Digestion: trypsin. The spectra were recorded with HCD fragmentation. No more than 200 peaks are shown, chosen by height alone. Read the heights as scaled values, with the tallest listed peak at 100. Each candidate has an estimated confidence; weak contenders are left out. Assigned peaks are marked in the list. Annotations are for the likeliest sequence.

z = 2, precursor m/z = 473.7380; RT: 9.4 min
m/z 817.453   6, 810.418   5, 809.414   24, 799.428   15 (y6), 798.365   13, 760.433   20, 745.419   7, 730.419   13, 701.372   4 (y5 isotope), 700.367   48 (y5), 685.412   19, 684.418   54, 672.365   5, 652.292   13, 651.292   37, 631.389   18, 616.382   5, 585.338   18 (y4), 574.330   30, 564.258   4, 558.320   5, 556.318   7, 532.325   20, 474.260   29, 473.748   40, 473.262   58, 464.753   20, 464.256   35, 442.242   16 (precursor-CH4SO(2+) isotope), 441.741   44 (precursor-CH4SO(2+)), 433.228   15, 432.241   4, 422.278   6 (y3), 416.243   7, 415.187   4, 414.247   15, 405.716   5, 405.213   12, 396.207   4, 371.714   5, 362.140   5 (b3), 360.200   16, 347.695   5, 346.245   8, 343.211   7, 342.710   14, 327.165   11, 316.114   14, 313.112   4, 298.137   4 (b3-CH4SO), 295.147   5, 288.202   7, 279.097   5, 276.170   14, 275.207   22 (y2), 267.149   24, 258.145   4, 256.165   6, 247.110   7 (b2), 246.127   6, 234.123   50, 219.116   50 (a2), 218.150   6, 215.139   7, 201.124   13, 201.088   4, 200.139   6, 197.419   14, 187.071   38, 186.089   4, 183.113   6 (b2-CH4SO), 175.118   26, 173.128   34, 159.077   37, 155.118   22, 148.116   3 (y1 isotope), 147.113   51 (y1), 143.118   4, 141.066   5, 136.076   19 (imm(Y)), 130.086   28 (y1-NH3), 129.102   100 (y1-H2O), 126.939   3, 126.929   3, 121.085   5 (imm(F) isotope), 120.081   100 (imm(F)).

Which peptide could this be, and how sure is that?
M[Oxidation]VDYFKK (0.99)

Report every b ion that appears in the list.
b2 and b3.